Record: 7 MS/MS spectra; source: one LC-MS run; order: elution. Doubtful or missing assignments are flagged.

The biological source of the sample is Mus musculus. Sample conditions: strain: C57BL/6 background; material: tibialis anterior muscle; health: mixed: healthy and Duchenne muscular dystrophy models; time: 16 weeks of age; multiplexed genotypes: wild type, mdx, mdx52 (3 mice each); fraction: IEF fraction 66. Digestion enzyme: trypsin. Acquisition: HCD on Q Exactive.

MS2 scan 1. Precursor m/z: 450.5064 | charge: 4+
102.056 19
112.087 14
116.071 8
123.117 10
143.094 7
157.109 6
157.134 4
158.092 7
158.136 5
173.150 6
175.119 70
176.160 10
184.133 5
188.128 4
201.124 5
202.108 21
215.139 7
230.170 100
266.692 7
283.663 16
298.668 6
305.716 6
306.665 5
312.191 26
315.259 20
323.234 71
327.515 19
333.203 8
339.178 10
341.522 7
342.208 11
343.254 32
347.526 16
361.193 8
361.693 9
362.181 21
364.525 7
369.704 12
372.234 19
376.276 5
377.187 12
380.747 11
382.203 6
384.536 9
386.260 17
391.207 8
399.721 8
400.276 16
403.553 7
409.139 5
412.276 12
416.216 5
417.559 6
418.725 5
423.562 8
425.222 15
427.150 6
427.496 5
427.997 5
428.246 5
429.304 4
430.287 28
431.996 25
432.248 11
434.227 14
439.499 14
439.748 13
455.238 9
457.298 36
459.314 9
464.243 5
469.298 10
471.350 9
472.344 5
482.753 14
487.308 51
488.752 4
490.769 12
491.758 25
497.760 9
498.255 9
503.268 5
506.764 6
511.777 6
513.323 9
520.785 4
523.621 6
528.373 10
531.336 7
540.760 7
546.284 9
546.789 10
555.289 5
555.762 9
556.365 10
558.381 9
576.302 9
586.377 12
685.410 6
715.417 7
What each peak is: 102.056 = Imm-E, 112.087 = Imm-R-NH3, 157.109 = y1-H2O, 158.092 = y1-NH3, 175.119 = y1, 230.170 = whole tag, 266.692 = y2(2+), 315.259 = a1, 323.234 = y3(2+), 343.254 = b1, 347.526 = y6(3+), 372.234 = y4-NH3(2+), 380.747 = y4(2+), 412.276 = b2-H2O, 423.562 = y8(3+), 430.287 = b2, 455.238 = y5-H2O(2+), 464.243 = y5(2+), 511.777 = y6-H2O(2+), 513.323 = b3-H2O, 520.785 = y6(2+), 531.336 = b3, 576.302 = y7-H2O(2+), 586.377 = internal DLK[TMT6plex]
Sequences that fit: {"[TMT6plex]-ISTVELEDLK[TMT6plex]R + a calcium ion in place of two protons (+37.947 Da) (site open)": "highly likely, 90%"}
Protein match: Asporin (Aspn, Q99MQ4)

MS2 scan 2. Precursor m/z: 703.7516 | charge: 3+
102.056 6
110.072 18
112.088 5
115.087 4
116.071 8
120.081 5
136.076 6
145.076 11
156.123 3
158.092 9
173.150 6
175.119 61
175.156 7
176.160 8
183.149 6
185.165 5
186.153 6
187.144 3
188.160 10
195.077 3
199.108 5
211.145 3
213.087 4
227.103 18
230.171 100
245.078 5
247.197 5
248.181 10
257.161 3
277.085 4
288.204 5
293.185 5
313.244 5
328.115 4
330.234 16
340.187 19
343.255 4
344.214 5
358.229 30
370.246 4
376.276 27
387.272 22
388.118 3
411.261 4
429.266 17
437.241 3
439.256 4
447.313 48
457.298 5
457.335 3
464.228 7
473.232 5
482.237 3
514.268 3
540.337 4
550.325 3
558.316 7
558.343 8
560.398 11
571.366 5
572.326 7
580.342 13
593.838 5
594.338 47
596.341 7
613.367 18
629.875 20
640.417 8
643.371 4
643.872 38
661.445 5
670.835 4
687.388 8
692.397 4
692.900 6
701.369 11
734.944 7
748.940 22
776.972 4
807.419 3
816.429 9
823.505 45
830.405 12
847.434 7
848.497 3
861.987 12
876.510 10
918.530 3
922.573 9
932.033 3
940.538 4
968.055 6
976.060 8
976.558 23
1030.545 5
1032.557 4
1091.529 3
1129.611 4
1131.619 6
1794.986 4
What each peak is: 102.056 = Imm-E, 112.088 = Imm-R-NH3, 158.092 = y1-NH3, 175.119 = y1, 183.149 = internal PL-CO, 199.108 = internal PE-CO, 211.145 = internal PL, 227.103 = internal PE, 230.171 = whole tag, 257.161 = y2-NH3, 330.234 = a1, 340.187 = internal LPE, 358.229 = b1, 370.246 = y3-NH3, 387.272 = y3, 429.266 = b2, 437.241 = internal PLPE, 439.256 = internal PELV, 457.335 = internal K[TMT6plex]V, 550.325 = internal PLPEL, 572.326 = b3, 594.338 = b6(2+), 596.341 = y5-NH3, 613.367 = y5, 640.417 = y9(2+), 643.872 = b7(2+), 692.397 = b8(2+), 692.900 = b8(2+) isotope, 701.369 = b4, 748.940 = b9(2+), 823.505 = y7, 830.405 = b5, 861.987 = b11(2+), 876.510 = y13(2+), 918.530 = b12(2+), 922.573 = y8
Sequences that fit: {"[TMT6plex]-QAE[Methyl]EEK[TMT6plex]VPLPELVR": "more likely than not, 65%", "[TMT6plex]-QAEE[Methyl]EK[TMT6plex]VPLPELVR": "less likely, 25%"}
The site of the modification is ambiguous.
Protein match: Ubiquitin carboxyl-terminal hydrolase 5 (Usp5, P56399)

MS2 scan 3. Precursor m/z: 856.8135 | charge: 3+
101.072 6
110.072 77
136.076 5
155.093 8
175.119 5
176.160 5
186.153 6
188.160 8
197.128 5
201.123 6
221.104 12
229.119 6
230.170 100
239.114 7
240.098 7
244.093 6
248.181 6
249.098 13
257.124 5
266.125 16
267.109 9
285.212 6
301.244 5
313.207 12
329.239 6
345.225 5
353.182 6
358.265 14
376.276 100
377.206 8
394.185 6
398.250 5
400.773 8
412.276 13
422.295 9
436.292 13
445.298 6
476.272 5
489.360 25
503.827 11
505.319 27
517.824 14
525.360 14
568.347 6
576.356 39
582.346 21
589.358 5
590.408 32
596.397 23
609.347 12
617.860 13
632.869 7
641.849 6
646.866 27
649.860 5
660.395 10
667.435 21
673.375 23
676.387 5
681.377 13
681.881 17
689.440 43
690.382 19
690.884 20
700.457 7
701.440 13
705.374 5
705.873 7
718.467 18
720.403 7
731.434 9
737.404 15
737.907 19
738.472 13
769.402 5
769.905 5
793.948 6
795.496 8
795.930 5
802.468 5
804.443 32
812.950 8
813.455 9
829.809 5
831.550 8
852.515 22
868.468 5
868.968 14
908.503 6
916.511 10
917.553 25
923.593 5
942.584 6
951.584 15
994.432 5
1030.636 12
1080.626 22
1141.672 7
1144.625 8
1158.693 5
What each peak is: 101.072 = Imm-Q, 110.072 = Imm-H, 230.170 = whole tag, 257.124 = internal AAGG, 345.225 = y4(2+), 358.265 = y1-H2O, 376.276 = y1, 377.206 = b1, 394.185 = internal HQQ, 412.276 = b2-CH4SO, 476.272 = b2, 505.319 = y2, 525.360 = b3-CH4SO, 576.356 = y3, 589.358 = b3, 596.397 = b4-CH4SO, 660.395 = b4, 667.435 = b5-CH4SO, 689.440 = y4, 705.374 = b12(2+), 705.873 = b12(2+) isotope, 731.434 = b5, 738.472 = b6-CH4SO, 769.402 = b13(2+), 769.905 = b13(2+) isotope, 795.496 = b7-CH4SO, 802.468 = b6, 852.515 = b8-CH4SO, 916.511 = b8, 917.553 = y6, 951.584 = b9-CH4SO, 1030.636 = y7, 1080.626 = b10-CH4SO, 1141.672 = y8-NH3, 1144.625 = b10, 1158.693 = y8
Sequences that fit: {"[TMT6plex]-M[Oxidation]VLAAAGGVEHQQLLDLAQ[Deamidated]K[TMT6plex] isolated at M+1": "highly likely, 90%"}
Theoretical neutral mass: 2566.4195 Da
Share of listed intensity explained: 51%
Protein match: Cytochrome b-c1 complex subunit 1, mitochondrial (Uqcrc1, Q9CZ13)
Residues the ladder does not order: V9-E10, H11-Q12, L15-D16

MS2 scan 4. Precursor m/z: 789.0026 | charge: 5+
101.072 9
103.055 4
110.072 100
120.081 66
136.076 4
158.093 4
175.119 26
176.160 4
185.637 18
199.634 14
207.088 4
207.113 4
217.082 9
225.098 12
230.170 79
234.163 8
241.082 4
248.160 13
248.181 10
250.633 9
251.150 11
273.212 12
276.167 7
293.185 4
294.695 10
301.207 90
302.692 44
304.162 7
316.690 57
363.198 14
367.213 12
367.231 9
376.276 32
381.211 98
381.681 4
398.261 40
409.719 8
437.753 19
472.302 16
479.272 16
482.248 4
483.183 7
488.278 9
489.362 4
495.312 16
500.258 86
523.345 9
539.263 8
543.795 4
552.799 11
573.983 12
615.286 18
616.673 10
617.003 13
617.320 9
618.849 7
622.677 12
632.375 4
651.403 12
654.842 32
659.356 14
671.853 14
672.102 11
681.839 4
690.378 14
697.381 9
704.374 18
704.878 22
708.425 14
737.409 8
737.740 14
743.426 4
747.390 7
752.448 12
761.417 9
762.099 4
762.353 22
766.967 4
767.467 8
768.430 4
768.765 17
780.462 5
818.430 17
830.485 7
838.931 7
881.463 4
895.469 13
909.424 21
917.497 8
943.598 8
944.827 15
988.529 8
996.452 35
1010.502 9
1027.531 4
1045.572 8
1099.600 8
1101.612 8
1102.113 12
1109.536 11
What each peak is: 101.072 = Imm-Q, 110.072 = Imm-H, 120.081 = Imm-F, 158.093 = y1-NH3, 175.119 = y1, 207.088 = internal HS-H2O, 217.082 = internal SE, 225.098 = internal HS, 230.170 = whole tag, 250.633 = y4(2+), 251.150 = internal LH, 273.212 = a1, 276.167 = y2, 301.207 = b1, 316.690 = b4(2+), 363.198 = y3, 381.211 = b5(2+), 381.681 = y6(2+), 398.261 = b2, 437.753 = b6(2+), 479.272 = b7-H2O(2+), 482.248 = y4-H2O, 483.183 = internal HSEE, 488.278 = b7(2+), 495.312 = b3, 500.258 = y4, 543.795 = b8-H2O(2+), 552.799 = b8(2+), 573.983 = b11(3+), 615.286 = y5, 616.673 = b12(3+), 617.003 = b12(3+) isotope, 617.320 = b9(2+), 632.375 = b4, 659.356 = b13(3+), 681.839 = b10(2+), 743.426 = internal EK[TMT6plex]QQ, 761.417 = b5, 762.353 = y6, 895.469 = b19(3+), 909.424 = y7, 988.529 = b13(2+), 996.452 = y8, 1101.612 = b15(2+), 1102.113 = b15(2+) isotope, 1109.536 = y9
Sequences that fit: {"[TMT6plex]-APPHELTEEEK[TMT6plex]QQILHSEEFLSFFDHSTR isolated at M+1": "about even, 55%", "[TMT6plex]-APPHELTEEEK[TMT6plex]Q[Deamidated]QILHSEEFLSFFDHSTR": "less likely, 10%", "[TMT6plex]-APPHELTEEEK[TMT6plex]QQ[Deamidated]ILHSEEFLSFFDHSTR": "less likely, 10%"}

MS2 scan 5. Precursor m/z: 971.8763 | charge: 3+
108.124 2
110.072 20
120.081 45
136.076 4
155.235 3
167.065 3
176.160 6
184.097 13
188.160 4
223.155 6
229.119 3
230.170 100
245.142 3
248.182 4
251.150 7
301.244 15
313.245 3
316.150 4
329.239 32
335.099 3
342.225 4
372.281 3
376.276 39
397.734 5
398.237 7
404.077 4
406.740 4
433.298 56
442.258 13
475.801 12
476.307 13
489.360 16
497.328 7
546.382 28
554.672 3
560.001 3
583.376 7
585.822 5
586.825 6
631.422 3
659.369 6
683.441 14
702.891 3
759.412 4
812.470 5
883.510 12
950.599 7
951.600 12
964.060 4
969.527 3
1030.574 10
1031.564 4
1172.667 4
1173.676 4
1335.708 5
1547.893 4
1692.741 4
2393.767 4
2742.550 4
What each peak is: 110.072 = Imm-H, 120.081 = Imm-F, 223.155 = internal IH-CO, 229.119 = internal VE, 230.170 = whole tag, 251.150 = internal IH, 301.244 = a1, 316.150 = internal SK[Succinyl], 329.239 = b1, 342.225 = y4(2+), 376.276 = y1, 397.734 = b5-H2O(2+), 406.740 = b5(2+), 433.298 = y2, 442.258 = b6(2+), 475.801 = y7(2+), 476.307 = y7(2+) isotope, 497.328 = b3, 546.382 = y3, 585.822 = b9-H2O(2+), 683.441 = y4, 812.470 = b5, 883.510 = b6, 950.599 = y7, 1030.574 = b7, 1335.708 = b10
Sequences that fit: {"[TMT6plex]-VPASK[Succinyl]AFTGFIVEADTPGIHIGK[TMT6plex]": "highly likely, 90%"}
Theoretical neutral mass: 2912.6053 Da
Share of listed intensity explained: 75%
Protein match: Medium-chain specific acyl-CoA dehydrogenase, mitochondrial (Acadm, P45952)
Residues the ladder does not order: P2-A3, S4-K5, T8-F10, I11-T16, P17-I19

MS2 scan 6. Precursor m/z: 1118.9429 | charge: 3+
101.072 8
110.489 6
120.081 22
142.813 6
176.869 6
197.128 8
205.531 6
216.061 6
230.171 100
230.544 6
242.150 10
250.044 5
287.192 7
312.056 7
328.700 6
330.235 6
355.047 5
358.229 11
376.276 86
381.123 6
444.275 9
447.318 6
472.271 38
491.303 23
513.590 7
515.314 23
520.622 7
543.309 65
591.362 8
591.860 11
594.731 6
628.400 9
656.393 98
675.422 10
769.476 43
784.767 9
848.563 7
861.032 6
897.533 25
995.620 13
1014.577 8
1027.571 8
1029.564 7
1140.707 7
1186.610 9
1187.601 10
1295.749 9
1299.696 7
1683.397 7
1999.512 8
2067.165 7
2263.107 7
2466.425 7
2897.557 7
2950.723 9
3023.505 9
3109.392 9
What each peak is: 101.072 = Imm-Q, 120.081 = Imm-F, 230.171 = whole tag, 242.150 = internal LQ, 287.192 = b1, 330.235 = a2, 358.229 = b2, 376.276 = y1, 444.275 = a3, 472.271 = b3, 491.303 = y2, 515.314 = a4, 543.309 = b4, 591.362 = y5(2+), 591.860 = y5(2+) isotope, 628.400 = a5, 656.393 = b5, 769.476 = b6, 848.563 = y3, 897.533 = b7, 995.620 = y4, 1027.571 = y14(2+), 1186.610 = b9, 1295.749 = y6, 1299.696 = b10
Sequences that fit: {"[TMT6plex]-GANALLQC[Carbamidomethyl]EIAGTGPFEVNWFK[TMT6plex]DK[TMT6plex] isolated at M+2": "almost certain, 99%"}
Theoretical neutral mass: 3351.7894 Da
Share of listed intensity explained: 74%
Protein match: Titin (Ttn, A2ASS6)
Residues the ladder does not order: C8-E9, A11-V18

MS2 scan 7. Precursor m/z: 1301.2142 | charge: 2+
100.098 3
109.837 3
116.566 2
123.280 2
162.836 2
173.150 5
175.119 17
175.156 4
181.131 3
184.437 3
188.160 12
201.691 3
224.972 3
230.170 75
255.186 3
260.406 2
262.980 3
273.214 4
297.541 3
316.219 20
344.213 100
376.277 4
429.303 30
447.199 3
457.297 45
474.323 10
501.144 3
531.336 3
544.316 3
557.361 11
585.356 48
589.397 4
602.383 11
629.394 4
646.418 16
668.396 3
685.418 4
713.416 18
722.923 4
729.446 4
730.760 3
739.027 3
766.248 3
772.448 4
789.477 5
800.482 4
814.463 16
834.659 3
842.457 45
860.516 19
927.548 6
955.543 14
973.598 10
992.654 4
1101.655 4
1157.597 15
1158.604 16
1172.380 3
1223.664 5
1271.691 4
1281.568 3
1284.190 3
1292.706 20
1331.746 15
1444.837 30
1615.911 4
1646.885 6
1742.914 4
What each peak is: 175.119 = y1, 230.170 = whole tag, 316.219 = a1, 344.213 = b1, 429.303 = a2, 457.297 = b2, 557.361 = a3, 585.356 = b3, 589.397 = y3, 629.394 = y4-NH3, 646.418 = y4, 685.418 = a4, 713.416 = b4, 722.923 = y11(2+), 772.448 = y5-NH3, 789.477 = y5, 814.463 = a5, 842.457 = b5, 860.516 = y6, 927.548 = a6, 955.543 = b6, 973.598 = y7, 1101.655 = y8, 1157.597 = b8, 1158.604 = b8 isotope, 1292.706 = parent-NH3(2+), 1331.746 = y10, 1444.837 = y11, 1646.885 = y13
Sequences that fit: {"[TMT6plex]-NLQQEISDLTEQIAE[Methyl]GGK[TMT6plex]R": "highly likely, 90%"}
Theoretical neutral mass: 2600.4175 Da
Share of listed intensity explained: 81%
Residues the ladder does not order: S7-D8, T10-E11, G17-K18